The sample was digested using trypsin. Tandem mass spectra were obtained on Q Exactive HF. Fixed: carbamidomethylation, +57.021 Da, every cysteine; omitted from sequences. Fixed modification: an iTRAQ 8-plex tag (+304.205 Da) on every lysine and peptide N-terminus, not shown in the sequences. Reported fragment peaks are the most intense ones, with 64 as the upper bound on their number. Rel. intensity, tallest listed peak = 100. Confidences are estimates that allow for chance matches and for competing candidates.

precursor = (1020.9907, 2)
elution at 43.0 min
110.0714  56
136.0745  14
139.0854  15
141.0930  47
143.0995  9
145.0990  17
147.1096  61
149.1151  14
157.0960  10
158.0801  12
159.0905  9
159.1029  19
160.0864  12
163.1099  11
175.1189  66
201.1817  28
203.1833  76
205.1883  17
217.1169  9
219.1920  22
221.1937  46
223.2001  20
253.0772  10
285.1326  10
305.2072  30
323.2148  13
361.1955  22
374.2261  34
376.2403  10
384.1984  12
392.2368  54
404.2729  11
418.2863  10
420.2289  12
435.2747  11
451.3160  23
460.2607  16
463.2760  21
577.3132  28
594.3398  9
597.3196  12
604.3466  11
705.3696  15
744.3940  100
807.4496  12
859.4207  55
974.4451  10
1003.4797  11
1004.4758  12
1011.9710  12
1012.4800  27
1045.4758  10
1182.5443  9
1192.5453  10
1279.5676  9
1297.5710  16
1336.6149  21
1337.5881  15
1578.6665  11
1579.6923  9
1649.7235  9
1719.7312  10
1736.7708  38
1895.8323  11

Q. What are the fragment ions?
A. {"y1+": 175.1189, "y2+": 361.1955, "y3+": 460.2607, "y4+": 597.3196, "y5+": 744.3940, "y6+": 859.4207, "y7+": 974.4451, "y8+": 1045.4758, "y9+": 1192.5453, "y10+": 1279.5676, "y11+": 1336.6149, "y13+": 1578.6665, "y14+": 1649.7235, "b1+": 392.2368, "b2+": 463.2760, "b3+": 577.3132, "b4+": 705.3696, "b9+": 1182.5443, "b10+": 1297.5710, "a2+": 435.2747, "precursor-H2O++": 1011.9710, "precursor-NH3++": 1012.4800, "internal-FHV": 384.1984, "imm. H": 110.0714, "imm. W": 159.0905, "tag ion": 305.2072}

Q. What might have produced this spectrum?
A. SANQGSFADDFHVWR, very strong

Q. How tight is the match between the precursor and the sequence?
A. The calculated m/z equals 1020.9951; accordingly, the error equals -4.3 ppm.

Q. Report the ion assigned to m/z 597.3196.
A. The ion observed at m/z 597.3196 is y4+. It represents the last 4 residues (HVWR), charge 1+.

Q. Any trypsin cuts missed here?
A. Missed sites: 0.

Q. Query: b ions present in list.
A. b1, b2, b3, b4, b9 and b10.